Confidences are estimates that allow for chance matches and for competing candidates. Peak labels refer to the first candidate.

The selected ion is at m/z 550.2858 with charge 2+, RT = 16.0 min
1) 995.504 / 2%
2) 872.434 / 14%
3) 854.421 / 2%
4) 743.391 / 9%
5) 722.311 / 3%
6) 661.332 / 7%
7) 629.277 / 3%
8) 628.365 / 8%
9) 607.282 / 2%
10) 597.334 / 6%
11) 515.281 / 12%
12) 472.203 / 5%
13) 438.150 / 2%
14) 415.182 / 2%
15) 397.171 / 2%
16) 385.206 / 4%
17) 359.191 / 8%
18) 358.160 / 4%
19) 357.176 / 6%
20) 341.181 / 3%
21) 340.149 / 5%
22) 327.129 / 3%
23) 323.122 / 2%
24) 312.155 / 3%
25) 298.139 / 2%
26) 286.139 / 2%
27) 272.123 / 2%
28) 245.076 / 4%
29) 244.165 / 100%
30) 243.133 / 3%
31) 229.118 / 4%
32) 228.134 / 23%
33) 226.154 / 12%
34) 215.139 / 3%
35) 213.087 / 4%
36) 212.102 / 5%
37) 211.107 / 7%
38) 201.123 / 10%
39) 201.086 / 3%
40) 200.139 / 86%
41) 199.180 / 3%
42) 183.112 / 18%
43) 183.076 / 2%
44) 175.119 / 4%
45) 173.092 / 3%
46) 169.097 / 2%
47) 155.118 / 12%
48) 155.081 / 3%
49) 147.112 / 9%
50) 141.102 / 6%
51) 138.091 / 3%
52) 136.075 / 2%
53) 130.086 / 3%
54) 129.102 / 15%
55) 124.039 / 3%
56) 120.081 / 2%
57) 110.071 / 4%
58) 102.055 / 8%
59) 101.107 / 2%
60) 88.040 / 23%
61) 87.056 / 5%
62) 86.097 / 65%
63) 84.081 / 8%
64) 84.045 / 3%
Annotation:
  147.11 y1+ +K
  244.17 y2+ +P
  359.19 y3+ +D
  515.28 y5+ +GV
  628.37 y6+ +I
  743.39 y7+ +D
  872.43 y8+ +E
  228.13 b2+ +NL
  357.18 b3+ +E
  472.20 b4+ +D
  129.10 y1-H2O+
  130.09 y1-NH3+
  226.15 y2-H2O+
  341.18 y3-H2O+
  854.42 y8-H2O+
  211.11 b2-NH3+
  340.15 b3-NH3+
  87.06 a1+
  200.14 a2+
  201.12 int(DI-CO)
  213.09 int(DP)
  215.14 int(LE-CO)
  229.12 int(DI)
  243.13 int(LE)
  245.08 int(ED)
  272.12 int(GVD)
  286.14 int(DIG)
  312.16 int(VDP)
  358.16 int(LED)
  385.21 int(DIGV)
  415.18 int(EDIG)
  84.05 Imm-E-H2O
  84.08 Imm-K-NH3
  86.10 Imm-L/I
  88.04 Imm-D
  101.11 Imm-K
  102.06 Imm-E
Proposed peptides:
- NLEDIGVDPK [very strong, 99%]
Molecular formula: C47H78N12O18
Calculated monoisotopic mass: 1098.5557 Da
Error: +1.2 ppm
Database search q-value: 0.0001
Protein: Beta-lactamase domain protein (Cthe_1485, A3DFI5)
Position in protein: 73-82
Observed mass: 1098.557 Da
Order not fixed by the main ion series: N1-L2, G6-V7

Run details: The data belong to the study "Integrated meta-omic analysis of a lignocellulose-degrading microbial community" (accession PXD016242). Conditions of this sample: organism: SEM1b microbial consortium (Ruminiclostridium thermocellum, Coprothermobacter proteolyticus, Methanothermobacter thermautotrophicus and others); material: cells from culture; medium: spruce cellulose medium; time: 18 h. enzyme=trypsin. These are HCD spectra acquired on Q Exactive.